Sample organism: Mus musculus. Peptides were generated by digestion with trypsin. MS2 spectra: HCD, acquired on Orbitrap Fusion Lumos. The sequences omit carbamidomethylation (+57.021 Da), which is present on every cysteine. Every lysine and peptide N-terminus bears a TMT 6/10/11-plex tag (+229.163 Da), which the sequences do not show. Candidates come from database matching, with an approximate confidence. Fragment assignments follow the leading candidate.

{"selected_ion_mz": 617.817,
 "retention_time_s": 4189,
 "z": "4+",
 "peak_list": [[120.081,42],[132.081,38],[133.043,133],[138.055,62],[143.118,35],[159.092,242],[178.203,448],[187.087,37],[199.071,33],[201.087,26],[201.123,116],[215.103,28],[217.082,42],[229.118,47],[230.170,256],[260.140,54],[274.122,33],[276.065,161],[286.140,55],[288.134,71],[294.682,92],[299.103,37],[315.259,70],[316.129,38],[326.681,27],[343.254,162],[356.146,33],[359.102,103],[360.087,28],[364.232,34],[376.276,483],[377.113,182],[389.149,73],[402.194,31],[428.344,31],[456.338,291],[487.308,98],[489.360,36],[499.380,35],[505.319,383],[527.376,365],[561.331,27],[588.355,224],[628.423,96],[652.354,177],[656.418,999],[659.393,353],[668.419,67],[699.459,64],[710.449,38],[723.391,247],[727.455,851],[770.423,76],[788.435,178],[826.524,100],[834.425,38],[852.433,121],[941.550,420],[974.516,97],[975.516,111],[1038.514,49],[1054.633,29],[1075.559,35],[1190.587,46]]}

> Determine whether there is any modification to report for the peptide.
Yes, namely oxidation on M15.

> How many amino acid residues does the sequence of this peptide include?
It has 17 residues.

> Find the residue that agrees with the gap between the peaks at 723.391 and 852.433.
The gap equals 129.042 and corresponds to glutamate (E), which has a residue mass of 129.043.

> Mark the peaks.
immonium C(cam) = 133.04, immonium W = 159.09, int(DT-H2O) = 199.07, int(AE) = 201.09, int(DL-CO) = 201.12, int(VD) = 215.10, int(DT) = 217.08, int(DL) = 229.12, intact tag = 230.17, int(TW-CO) = 260.14, int(LC) = 274.12, int(CD) = 276.07, int(AVD) = 286.14, int(TW) = 288.13, y3-CH4SO^2 = 294.68, a1 = 315.26, int(WE) = 316.13, y3^2 = 326.68, b1 = 343.25, int(CDT-H2O) = 359.10, y1 = 376.28, int(CDT) = 377.11, int(DLC) = 389.15, a2 = 428.34, b2 = 456.34, y2-H2O = 487.31, a3 = 499.38, y2 = 505.32, b3 = 527.38, y3-CH4SO = 588.36, a4 = 628.42, y3 = 652.35, b4 = 656.42, y4-CH4SO = 659.39, a5 = 699.46, y4 = 723.39, b5 = 727.46, y5-CH4SO = 788.44, b6 = 826.52, y5-H2O = 834.43, y5 = 852.43, b7 = 941.55, y6-CH4SO = 974.52, y6-CH4SO 13C = 975.52, y6 = 1038.51, b8 = 1054.63, y7-CH4SO = 1075.56, y8-CH4SO = 1190.59

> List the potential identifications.
LLAEAVDLCDTWEAM(ox)EK
Probability: 99%